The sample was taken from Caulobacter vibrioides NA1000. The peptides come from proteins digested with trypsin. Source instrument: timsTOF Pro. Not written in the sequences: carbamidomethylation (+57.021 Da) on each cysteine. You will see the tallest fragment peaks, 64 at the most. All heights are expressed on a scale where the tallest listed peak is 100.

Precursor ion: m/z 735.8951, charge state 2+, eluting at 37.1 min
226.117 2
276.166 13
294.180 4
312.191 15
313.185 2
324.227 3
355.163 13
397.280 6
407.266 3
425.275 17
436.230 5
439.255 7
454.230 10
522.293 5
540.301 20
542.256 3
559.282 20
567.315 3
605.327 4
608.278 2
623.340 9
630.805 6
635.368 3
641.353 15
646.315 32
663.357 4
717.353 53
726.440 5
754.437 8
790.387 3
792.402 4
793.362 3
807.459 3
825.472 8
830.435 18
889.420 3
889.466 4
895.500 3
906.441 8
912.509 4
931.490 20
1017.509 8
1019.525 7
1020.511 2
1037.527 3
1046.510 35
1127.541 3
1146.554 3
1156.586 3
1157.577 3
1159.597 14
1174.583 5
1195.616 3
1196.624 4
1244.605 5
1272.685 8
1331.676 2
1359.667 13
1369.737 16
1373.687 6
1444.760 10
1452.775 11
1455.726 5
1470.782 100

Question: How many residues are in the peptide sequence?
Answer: Number of residues: 14.

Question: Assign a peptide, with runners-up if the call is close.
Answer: TPLLDTIASPADTR
Conf.: near certain, 99%

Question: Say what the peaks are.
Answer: prec+ 1470.782 | y7+ 717.353 | y10+ 1046.510 | y6+ 646.315 | b5+ 540.301 | y9+ 931.490 | y5+ 559.282 | y8+ 830.435 | b4+ 425.275 | y13+ 1369.737 | b3+ 312.191 | b6+ 641.353 | y11+ 1159.597 | y2+ 276.166 | b6-H2O+ 623.340 | b7+ 754.437 | y12+ 1272.685 | b8+ 825.472 | int PLLD 439.255 | a4+ 397.280 | b5-H2O+ 522.293 | a7+ 726.440 | b3-H2O+ 294.180 | b12+ M+1 1196.624 | b9+ 912.509 | b12+ 1195.616 | y5-NH3+ 542.256 | b4-H2O+ 407.266 | int PLL 324.227 | b8-H2O+ 807.459

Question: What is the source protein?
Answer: 1-deoxy-D-xylulose-5-phosphate synthase (dxs, B8GXC4), residues 5 to 18.

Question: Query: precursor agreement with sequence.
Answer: Compared with the calculated m/z (735.8936), the error amounts to +2.1 ppm.